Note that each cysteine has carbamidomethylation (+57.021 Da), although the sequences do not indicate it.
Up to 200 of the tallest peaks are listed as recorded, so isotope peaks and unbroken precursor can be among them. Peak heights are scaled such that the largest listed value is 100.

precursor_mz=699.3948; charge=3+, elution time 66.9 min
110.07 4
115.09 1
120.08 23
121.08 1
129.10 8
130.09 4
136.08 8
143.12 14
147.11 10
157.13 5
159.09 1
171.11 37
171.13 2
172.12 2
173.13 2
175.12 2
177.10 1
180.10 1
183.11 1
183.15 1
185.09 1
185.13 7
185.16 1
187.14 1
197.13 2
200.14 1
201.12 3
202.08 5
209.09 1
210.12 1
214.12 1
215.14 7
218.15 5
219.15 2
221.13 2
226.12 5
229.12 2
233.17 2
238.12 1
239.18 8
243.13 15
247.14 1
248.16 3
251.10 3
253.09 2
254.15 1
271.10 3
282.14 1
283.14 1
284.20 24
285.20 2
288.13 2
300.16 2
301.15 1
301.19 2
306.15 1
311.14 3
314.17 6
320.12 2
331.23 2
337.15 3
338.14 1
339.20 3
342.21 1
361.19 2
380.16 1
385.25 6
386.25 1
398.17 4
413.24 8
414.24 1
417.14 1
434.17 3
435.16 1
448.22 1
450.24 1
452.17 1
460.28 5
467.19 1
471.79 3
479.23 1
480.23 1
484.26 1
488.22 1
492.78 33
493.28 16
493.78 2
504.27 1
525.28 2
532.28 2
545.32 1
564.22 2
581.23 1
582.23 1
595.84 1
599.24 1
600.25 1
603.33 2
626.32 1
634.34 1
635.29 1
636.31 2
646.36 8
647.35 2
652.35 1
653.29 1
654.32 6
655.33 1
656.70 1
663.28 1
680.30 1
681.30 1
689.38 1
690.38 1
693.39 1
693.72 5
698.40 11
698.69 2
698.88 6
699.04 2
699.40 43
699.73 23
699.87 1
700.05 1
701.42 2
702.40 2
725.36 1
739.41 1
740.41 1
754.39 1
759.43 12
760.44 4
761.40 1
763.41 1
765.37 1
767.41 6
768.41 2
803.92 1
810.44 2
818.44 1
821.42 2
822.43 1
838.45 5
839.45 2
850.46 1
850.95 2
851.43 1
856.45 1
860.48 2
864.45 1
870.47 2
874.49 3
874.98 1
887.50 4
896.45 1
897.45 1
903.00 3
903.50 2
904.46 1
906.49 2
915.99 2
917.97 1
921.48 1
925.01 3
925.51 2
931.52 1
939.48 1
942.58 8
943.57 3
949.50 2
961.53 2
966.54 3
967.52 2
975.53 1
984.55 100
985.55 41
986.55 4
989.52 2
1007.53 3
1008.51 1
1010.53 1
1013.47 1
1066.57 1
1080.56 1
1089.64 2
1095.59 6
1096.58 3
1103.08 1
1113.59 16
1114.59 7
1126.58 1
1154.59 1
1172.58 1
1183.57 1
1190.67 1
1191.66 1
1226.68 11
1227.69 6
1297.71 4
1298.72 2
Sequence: RIFDAVGFTFPNRLLTTK
Assignment confidence: 99%
Mods: none | Chemical formula: C98H154N26O25 | Calculated monoisotopic mass: 2095.1578 Da | Precursor error: +2.3 ppm | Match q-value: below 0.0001
Assigned peaks: y1 (147.11), y2 (248.16), y8 (942.58), y8^2+ (471.79), y9 (1089.64), y9^2+ (545.32), y10 (1190.67), y10^2+ (595.84), b4 (532.28), b5 (603.33), b6 (702.40), b8 (906.49), b9 (1007.53), b9^2+ (504.27), b10 (1154.59), b11^2+ (626.32), b13^2+ (761.40), b15^2+ (874.49), b16^2+ (925.01), b17^2+ (975.53), y1-18 (129.10), y1-17 (130.09), y12-17^2+ (689.38), y17-18^2+ (961.53), b9-18 (989.52), b16-18^2+ (915.99), b17-18^2+ (966.54), p-18^3+ (693.39), p-17^3+ (693.72), immonium F (120.08), immonium F isotope (121.08), b15^2+ isotope (874.98), b16^2+ isotope (925.51), y10 isotope (1191.66)
Likely co-fragmented peptide: VALEPQLWELAK/2 at m/z 698.89, with b2 (171.11), y2 (218.15), b3 (284.20), y3 (331.23), b4 (413.24), y4 (460.28), y5 (646.36), y7 (887.50), y8 (984.55), y9 (1113.59), y10 (1226.68), y11 (1297.71)

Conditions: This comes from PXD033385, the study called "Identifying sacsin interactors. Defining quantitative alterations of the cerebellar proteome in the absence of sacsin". The study covers Homo sapiens and Mus musculus. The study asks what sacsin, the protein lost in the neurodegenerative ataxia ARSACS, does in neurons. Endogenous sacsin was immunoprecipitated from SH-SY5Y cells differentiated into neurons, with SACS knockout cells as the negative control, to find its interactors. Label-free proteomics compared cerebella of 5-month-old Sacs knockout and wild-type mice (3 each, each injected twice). The sample: strain: C57BL/6; material: cerebellum; genotype: Sacs knockout; extract: whole tissue lysate (8 M urea); method: Orbitrap Exploris 480. Digest: trypsin. Fragmentation method: HCD.